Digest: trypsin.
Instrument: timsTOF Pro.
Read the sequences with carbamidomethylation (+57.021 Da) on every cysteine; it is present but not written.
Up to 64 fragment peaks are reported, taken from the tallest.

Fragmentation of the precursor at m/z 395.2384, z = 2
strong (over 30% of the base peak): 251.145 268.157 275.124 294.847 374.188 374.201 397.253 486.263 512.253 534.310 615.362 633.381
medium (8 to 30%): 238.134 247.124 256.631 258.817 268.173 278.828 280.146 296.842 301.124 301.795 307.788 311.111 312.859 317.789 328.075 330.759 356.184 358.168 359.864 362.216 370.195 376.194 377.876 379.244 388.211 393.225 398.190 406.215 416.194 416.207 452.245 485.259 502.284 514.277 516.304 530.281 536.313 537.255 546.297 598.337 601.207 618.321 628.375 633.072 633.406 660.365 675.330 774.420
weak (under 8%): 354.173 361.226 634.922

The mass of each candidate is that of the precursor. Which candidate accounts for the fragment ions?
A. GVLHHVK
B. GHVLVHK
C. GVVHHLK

Answer: C (GVVHHLK).

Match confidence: 95%
Matched peaks: 633.381 y_5; 534.310 y_4; 397.253 y_3; 530.281 b_5; 379.244 y_3-18; 502.284 a_5; 393.225 b_4; 516.304 y_4-18